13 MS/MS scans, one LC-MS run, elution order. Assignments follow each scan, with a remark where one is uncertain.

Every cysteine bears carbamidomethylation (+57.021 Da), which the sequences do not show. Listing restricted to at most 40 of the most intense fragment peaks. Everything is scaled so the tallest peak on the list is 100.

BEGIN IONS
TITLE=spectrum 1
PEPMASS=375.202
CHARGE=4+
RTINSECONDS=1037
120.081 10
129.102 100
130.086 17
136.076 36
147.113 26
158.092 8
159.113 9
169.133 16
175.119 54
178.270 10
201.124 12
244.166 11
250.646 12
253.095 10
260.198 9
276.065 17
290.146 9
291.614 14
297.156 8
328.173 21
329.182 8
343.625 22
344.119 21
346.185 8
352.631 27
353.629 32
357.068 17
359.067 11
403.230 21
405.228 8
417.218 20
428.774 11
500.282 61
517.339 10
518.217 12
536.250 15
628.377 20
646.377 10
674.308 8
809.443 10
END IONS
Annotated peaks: 129.102 -> a1, 500.282 -> y4, 175.119 -> y1, 403.230 -> y3, 628.377 -> y5, 250.646 -> y4 2+, 290.146 -> y2, 158.092 -> y1-NH3
Candidate: (+43.01)-IHHDQPVKPLDR
Match confidence: 80%
Competing matches: none found

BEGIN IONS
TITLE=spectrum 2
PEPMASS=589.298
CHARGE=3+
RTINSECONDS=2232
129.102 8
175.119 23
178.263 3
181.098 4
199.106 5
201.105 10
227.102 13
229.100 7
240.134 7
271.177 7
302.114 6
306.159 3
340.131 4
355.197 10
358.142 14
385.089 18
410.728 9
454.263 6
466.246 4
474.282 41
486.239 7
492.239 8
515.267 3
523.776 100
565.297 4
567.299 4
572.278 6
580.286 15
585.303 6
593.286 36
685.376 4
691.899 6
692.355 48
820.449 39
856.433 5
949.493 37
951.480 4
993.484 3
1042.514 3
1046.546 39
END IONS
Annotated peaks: 523.776 -> y8 2+, 692.355 -> y5, 820.449 -> y6, 1046.546 -> y8, 949.493 -> y7, 593.286 -> y4, 175.119 -> y1, 227.102 -> internal PE, 355.197 -> internal PEK, 410.728 -> y6 2+, 492.239 -> y3, 454.263 -> internal PEKV, 199.106 -> internal PE-CO, 466.246 -> y7-H2O 2+, 306.159 -> y2, 515.267 -> y8-NH3 2+
Candidate: GTANARM(+15.99)PEKVTWMR with an M+2 precursor
Match confidence: 95%
Competing matches: none found

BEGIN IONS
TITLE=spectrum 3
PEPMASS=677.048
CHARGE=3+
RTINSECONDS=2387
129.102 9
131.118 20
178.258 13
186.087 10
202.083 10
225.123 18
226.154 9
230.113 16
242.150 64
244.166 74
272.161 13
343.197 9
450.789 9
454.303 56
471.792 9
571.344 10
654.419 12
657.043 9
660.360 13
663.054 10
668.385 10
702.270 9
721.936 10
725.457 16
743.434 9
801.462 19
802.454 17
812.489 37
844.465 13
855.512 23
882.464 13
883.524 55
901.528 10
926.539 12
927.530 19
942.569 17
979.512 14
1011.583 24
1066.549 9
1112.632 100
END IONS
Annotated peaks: none
Candidate: no peptide assigned

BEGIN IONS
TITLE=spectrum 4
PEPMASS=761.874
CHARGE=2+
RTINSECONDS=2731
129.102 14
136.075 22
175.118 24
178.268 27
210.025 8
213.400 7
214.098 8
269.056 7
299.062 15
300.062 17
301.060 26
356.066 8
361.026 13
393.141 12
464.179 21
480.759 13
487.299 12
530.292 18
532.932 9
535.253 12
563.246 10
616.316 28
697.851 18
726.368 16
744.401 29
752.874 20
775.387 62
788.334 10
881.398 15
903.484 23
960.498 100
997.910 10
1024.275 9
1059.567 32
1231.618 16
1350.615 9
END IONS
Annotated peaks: 960.498 -> y9, 775.387 -> y7, 1059.567 -> y10, 616.316 -> y12 2+, 175.118 -> y1, 903.484 -> y8, 136.075 -> Imm-Y, 464.179 -> b5, 752.874 -> precursor-H2O 2+, 697.851 -> y13 2+, 530.292 -> y10 2+, 726.368 -> y14 2+, 1231.618 -> y12, 480.759 -> y9 2+, 487.299 -> y4, 535.253 -> a6, 393.141 -> internal GYGD, 563.246 -> b6
Candidate: AGYGDVGKGCAQALR
Match confidence: 99%
Competing matches: none found
Cleavage: one end was not made by the enzyme

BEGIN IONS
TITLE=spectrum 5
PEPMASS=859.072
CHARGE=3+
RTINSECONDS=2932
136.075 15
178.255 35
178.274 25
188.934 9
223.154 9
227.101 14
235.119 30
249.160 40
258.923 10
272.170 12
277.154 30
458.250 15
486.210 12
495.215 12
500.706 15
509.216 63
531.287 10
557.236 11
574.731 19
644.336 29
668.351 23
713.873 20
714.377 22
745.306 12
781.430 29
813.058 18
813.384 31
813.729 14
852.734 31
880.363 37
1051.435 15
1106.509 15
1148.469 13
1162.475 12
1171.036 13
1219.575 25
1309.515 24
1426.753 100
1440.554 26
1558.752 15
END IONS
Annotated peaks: 1426.753 -> y12, 509.216 -> b9 2+, 880.363 -> b8, 852.734 -> precursor-H2O 3+, 235.119 -> b2, 781.430 -> y6, 668.351 -> y5, 714.377 -> y12 2+ isotope, 713.873 -> y12 2+, 574.731 -> b10 2+, 813.058 -> y21 3+, 136.075 -> Imm-Y, 500.706 -> b9-NH3 2+, 227.101 -> internal PE, 1148.469 -> b10, 531.287 -> y4
Candidate: HPEMADQAHMPYTNAVIHEVQR with an M+1 precursor
Match confidence: 90%
Competing matches: none found

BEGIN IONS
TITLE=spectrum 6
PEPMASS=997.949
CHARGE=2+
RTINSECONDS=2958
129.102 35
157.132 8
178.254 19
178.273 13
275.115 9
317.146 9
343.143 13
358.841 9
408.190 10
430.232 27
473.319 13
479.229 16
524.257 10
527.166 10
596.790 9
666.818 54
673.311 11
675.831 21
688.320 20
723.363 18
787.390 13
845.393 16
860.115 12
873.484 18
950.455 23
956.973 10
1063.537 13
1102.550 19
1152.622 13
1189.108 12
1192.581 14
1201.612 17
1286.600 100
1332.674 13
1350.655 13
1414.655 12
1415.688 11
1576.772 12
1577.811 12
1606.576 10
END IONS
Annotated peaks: 129.102 -> y1-H2O, 1102.550 -> y10, 873.484 -> y8, 1201.612 -> y11, 473.319 -> y4, 1332.674 -> y12
Candidate: EAAQM(+15.99)DMVNDGVEDLRGK with an M+1 precursor
Match confidence: 85%
Competing matches: none found

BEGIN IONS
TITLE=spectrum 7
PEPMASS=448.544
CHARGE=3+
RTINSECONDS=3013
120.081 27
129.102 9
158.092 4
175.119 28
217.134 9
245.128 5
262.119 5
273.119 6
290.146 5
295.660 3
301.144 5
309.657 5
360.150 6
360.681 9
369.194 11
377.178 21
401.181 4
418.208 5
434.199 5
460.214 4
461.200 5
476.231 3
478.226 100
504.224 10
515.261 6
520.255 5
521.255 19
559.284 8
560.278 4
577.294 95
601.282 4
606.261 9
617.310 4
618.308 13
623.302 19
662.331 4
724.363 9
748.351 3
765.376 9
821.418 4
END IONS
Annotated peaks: 478.226 -> y4, 577.294 -> y5, 175.119 -> y1, 120.081 -> Imm-F, 377.178 -> y3, 217.134 -> internal PF-CO, 724.363 -> y6, 559.284 -> y5-H2O, 360.150 -> y3-NH3, 273.119 -> y2-NH3, 245.128 -> internal PF, 262.119 -> internal FN, 461.200 -> y4-NH3, 290.146 -> y2, 821.418 -> y7, 158.092 -> y1-NH3, 460.214 -> y4-H2O
Candidate: MEFNPFVTSDR with an M+1 precursor
Match confidence: 90%
Competing matches: none found

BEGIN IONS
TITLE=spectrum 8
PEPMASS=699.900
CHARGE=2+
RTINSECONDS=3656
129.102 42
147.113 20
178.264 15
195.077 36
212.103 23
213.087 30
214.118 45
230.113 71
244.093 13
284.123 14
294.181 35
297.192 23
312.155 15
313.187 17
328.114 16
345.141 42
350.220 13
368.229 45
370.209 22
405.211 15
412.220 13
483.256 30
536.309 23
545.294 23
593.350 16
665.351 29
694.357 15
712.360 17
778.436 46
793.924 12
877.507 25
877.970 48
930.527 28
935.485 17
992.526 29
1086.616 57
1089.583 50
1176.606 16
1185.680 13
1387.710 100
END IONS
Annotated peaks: 1086.616 -> y10, 214.118 -> b2, 129.102 -> y1-H2O, 930.527 -> y8, 370.209 -> b4, 147.113 -> y1, 313.187 -> b3, 712.360 -> b7, 593.350 -> y11 2+, 694.357 -> b7-H2O, 1185.680 -> y11
Candidate: (+43.01)-GIVGVENVAELKK
Match confidence: 65%
Competing matches: none found

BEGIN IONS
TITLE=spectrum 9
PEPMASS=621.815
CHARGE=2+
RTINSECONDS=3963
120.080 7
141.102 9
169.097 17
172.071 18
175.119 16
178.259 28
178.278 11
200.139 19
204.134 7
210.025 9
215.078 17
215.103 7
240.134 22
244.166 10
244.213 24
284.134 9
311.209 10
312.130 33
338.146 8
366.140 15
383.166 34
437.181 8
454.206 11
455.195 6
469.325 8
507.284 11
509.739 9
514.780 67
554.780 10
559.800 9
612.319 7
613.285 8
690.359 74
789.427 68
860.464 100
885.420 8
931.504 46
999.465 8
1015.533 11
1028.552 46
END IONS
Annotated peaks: 860.464 -> y7, 690.359 -> y5, 789.427 -> y6, 514.780 -> y9 2+, 931.504 -> y8, 1028.552 -> y9, 383.166 -> b4, 312.130 -> b3, 240.134 -> internal PAA, 169.097 -> internal PA, 215.078 -> b2, 175.119 -> y1, 366.140 -> b4-NH3, 454.206 -> b5, 284.134 -> a3, 141.102 -> internal PA-CO, 437.181 -> b5-NH3, 612.319 -> internal PAAVCL
Candidate: (+43.01)-GNPAAVCLLER
Match confidence: 85%
Competing matches: none found

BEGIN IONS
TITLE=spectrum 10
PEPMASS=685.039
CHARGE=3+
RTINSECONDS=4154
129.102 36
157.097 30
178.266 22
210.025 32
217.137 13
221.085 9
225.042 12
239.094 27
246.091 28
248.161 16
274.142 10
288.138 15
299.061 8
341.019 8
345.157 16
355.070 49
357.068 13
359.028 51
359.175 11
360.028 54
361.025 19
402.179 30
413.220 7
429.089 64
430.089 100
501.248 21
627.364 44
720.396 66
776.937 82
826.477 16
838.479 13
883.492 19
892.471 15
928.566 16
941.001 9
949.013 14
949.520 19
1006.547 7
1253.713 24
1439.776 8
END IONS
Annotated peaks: 776.937 -> y14 2+, 720.396 -> y13 2+, 627.364 -> y11 2+, 129.102 -> a1, 402.179 -> b3, 157.097 -> b1, 246.091 -> internal MN, 1253.713 -> y11, 501.248 -> b4, 883.492 -> y16 2+, 949.520 -> y17 2+ isotope, 345.157 -> internal MNV, 248.161 -> y2, 826.477 -> y15 2+, 288.138 -> b2, 949.013 -> y17 2+, 1439.776 -> y13
Candidate: (+43.01)-IMNVIGEPIDERGPIKTK
Match confidence: 35%
Competing matches: none found

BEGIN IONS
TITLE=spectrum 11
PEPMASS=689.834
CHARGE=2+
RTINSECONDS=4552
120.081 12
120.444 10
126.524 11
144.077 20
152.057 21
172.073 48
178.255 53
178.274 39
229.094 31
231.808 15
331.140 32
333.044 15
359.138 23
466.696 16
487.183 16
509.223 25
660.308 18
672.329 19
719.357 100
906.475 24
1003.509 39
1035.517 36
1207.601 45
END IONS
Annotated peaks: 719.357 -> y6, 172.073 -> b1, 1207.601 -> y11, 1003.509 -> y9, 229.094 -> b2, 509.223 -> y4, 359.138 -> b3-NH3, 144.077 -> a1, 660.308 -> b6, 120.081 -> Imm-F
Candidate: (+43.01)-QGFGNLPICMAK
Match confidence: 35%
Competing matches: none found

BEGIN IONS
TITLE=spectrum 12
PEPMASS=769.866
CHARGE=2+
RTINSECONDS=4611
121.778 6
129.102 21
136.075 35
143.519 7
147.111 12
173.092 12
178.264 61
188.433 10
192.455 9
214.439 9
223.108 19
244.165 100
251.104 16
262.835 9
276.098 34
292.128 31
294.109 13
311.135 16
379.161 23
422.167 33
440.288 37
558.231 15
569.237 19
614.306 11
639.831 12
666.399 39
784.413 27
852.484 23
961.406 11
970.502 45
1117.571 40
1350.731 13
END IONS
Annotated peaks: 244.165 -> y2, 970.502 -> y8, 1117.571 -> y9, 440.288 -> y4, 136.075 -> Imm-Y, 276.098 -> b2-H2O, 422.167 -> b3, 292.128 -> internal YQ, 784.413 -> y7, 129.102 -> y1-H2O, 569.237 -> b4, 294.109 -> b2, 147.111 -> y1, 614.306 -> y10-H2O 2+
Candidate: (+43.01)-SYQFWDTQPVPK
Match confidence: 85%
Competing matches: none found

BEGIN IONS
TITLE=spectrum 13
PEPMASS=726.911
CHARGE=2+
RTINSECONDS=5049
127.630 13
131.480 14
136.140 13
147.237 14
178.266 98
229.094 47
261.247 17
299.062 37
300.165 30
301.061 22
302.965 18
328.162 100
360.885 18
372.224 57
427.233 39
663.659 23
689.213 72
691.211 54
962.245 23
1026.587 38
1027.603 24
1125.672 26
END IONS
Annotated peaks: 328.162 -> b3, 372.224 -> y3, 229.094 -> b2, 427.233 -> b4, 1026.587 -> y10, 300.165 -> a3, 1125.672 -> y11
Candidate: (+43.01)-ANVVASALAQIPQK
Match confidence: 40%
Competing matches: none found

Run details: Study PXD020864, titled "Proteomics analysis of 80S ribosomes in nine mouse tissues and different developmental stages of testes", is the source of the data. Organism of origin: Mus musculus. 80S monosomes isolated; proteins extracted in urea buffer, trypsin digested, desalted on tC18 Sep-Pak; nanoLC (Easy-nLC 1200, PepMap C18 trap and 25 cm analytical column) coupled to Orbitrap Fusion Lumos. Experimental condition: material: liver; time: adult; extract: 80S ribosome (monosome) proteins. Protease: trypsin. Precursors were fragmented using HCD; instrument: Orbitrap Fusion Lumos.